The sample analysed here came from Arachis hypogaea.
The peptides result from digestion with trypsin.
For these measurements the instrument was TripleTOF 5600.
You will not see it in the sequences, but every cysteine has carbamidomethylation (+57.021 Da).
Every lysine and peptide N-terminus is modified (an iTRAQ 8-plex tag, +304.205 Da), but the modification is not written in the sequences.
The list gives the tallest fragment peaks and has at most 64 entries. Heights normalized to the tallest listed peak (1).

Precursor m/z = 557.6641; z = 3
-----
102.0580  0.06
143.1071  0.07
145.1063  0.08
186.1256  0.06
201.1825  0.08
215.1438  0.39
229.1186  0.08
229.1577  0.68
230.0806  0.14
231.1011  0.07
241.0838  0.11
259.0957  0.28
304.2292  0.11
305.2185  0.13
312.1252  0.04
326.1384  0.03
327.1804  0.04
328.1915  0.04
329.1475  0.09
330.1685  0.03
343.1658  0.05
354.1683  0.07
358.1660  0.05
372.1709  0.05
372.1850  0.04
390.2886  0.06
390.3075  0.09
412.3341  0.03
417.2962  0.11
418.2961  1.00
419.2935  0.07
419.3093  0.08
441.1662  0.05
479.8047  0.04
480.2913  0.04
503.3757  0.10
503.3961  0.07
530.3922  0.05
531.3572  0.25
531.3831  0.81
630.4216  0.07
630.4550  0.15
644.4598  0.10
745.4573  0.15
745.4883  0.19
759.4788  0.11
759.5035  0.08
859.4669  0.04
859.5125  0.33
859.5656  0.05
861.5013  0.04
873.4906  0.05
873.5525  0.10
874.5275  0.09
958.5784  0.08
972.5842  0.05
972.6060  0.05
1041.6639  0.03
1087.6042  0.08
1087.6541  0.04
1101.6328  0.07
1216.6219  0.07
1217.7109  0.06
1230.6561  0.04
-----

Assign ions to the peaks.
229.1577	y2 +PI
418.2961	b1 +L
531.3831	b2 +L
630.4550	b3 +V
745.4883	b4 +D
859.5125	b5 +N
958.5784	b6 +V
390.3075	a1
229.1186	int(VE)
241.0838	int(EE-H2O)
259.0957	int(EE)
329.1475	int(VDN)

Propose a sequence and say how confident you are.
LLVDNVEELLPI
Confidence in the match: high

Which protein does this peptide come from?
Malic enzyme (Ahy_A05g023259, A0A445D2W2), residues 141 to 152 (other genes whose proteins hold it: 1).